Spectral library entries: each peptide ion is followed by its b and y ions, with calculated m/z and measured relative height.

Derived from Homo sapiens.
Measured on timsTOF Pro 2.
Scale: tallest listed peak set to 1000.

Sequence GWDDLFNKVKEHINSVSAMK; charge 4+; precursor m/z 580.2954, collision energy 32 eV
866.464 / 1000 = y15(2+); 622.323 / 807 = y6; 349.190 / 789 = y3; 849.450 / 670 = y8; 244.108 / 642 = b2;
735.909 / 624 = y13(2+); 436.222 / 615 = y4; 736.366 / 605 = y7; 535.291 / 587 = y5; 1115.551 / 83 = y10

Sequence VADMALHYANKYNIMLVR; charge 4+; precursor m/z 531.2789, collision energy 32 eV
518.312 / 1000 = y4; 817.945 / 893 = y13(2+); 488.217 / 593 = b5; 611.342 / 571 = y10(2+); 853.464 / 543 = y14(2+);
1221.677 / 521 = y10; 761.403 / 436 = y12(2+); 692.874 / 379 = y11(2+); 601.301 / 364 = b6; 1150.640 / 336 = y9;
908.502 / 314 = y7; 631.396 / 300 = y5; 518.802 / 286 = y8(2+); 745.439 / 279 = y6

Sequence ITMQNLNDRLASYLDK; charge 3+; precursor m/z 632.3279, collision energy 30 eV
891.446 / 1000 = y15(2+); 840.922 / 479 = y14(2+); 711.373 / 334 = y12(2+); 775.402 / 285 = y13(2+); 597.809 / 251 = y10(2+);
654.351 / 239 = y11(2+); 375.224 / 196 = y3; 588.281 / 181 = b5; 696.356 / 181 = y6; 701.365 / 172 = b6;
1549.797 / 169 = y13; 262.140 / 166 = y2; 625.319 / 156 = y5; 965.541 / 107 = y8; 538.287 / 101 = y4;
1080.568 / 101 = y9

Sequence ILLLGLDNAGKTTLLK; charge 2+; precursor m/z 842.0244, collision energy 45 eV
1230.705 / 1000 = y12; 945.573 / 756 = y9; 575.376 / 725 = y5; 373.281 / 679 = y3; 923.556 / 611 = b9;
227.175 / 588 = b2; 453.344 / 534 = b4; 1108.672 / 519 = b11; 1343.789 / 420 = y13; 623.449 / 412 = b6;
1209.720 / 412 = b12; 852.519 / 405 = b8; 1310.768 / 359 = b13; 1060.600 / 344 = y10; 340.259 / 336 = b3;
1173.684 / 313 = y11; 703.471 / 305 = y6; 831.530 / 183 = y8; 760.493 / 168 = y7; 1456.873 / 160 = y14;
510.365 / 69 = b5

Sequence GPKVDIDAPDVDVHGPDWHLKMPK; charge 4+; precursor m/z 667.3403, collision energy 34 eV
758.376 / 1000 = b15(2+); 576.305 / 991 = y9(2+); 796.420 / 957 = b8; 1028.999 / 957 = y18(2+); 504.753 / 948 = b10(2+);
864.415 / 750 = b17(2+); 780.393 / 698 = y13(2+); 382.245 / 672 = b4; 971.486 / 672 = y17(2+); 673.345 / 664 = y11(2+);
604.816 / 646 = y10(2+); 497.272 / 621 = b5; 829.927 / 586 = y14(2+); 1107.568 / 526 = b11; 939.523 / 517 = y7;
503.301 / 500 = y4; 1321.663 / 483 = b13; 610.356 / 474 = b6; 375.206 / 466 = y3; 616.385 / 466 = y5;
935.967 / 457 = y16(2+); 1208.625 / 422 = y10; 1222.595 / 362 = b12; 725.383 / 319 = b7; 1008.500 / 190 = b10

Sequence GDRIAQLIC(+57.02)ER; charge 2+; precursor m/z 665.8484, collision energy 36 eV
329.157 / 1000 = b3; 513.278 / 660 = b5; 442.241 / 556 = b4; 641.337 / 556 = b6; 754.421 / 521 = b7;
464.192 / 514 = y3; 1027.535 / 486 = b9; 889.456 / 451 = y7; 1156.578 / 347 = b10; 867.505 / 340 = b8;
690.360 / 285 = y5; 818.419 / 285 = y6; 1002.540 / 139 = y8; 577.276 / 76 = y4

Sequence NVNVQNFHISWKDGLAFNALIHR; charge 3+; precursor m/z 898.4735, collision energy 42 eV
1240.651 / 1000 = y21(2+); 1013.044 / 922 = y17(2+); 1134.095 / 771 = y19(2+); 1183.630 / 625 = y20(2+); 941.532 / 621 = y8;
427.230 / 612 = b4; 870.494 / 498 = y7; 1135.079 / 469 = b20(2+); 791.892 / 437 = b13(2+); 677.883 / 425 = y12(2+);
1078.537 / 400 = b19(2+); 435.751 / 396 = y7(2+); 876.944 / 375 = b15(2+); 556.322 / 347 = y10(2+); 328.162 / 339 = b3;
613.836 / 323 = y11(2+); 1226.664 / 318 = y11; 670.331 / 290 = b11(2+); 1260.151 / 290 = b22(2+); 770.923 / 273 = y13(2+);
953.459 / 273 = b8; 1066.543 / 273 = b9; 609.383 / 265 = y5; 1070.066 / 265 = y18(2+); 555.289 / 261 = b5;
912.463 / 253 = b16(2+); 1054.616 / 253 = y9; 538.346 / 249 = y4; 814.439 / 249 = y14(2+); 312.178 / 245 = y2;
939.510 / 241 = y16(2+); 425.262 / 204 = y3; 870.981 / 204 = y15(2+); 1111.637 / 122 = y10; 669.331 / 94 = b6;
471.269 / 90 = y8(2+); 723.426 / 82 = y6; 1339.654 / 78 = b11; 816.400 / 41 = b7

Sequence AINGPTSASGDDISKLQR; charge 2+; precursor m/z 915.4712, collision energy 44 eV
1118.580 / 1000 = y10; 544.357 / 888 = y4; 554.293 / 847 = b6; 631.389 / 796 = y5; 356.193 / 704 = b4;
416.262 / 653 = y3; 744.473 / 623 = y6; 1189.617 / 592 = y11; 1031.548 / 510 = y9; 1276.649 / 490 = y12;
799.394 / 439 = b9; 712.362 / 388 = b8; 1474.750 / 326 = y14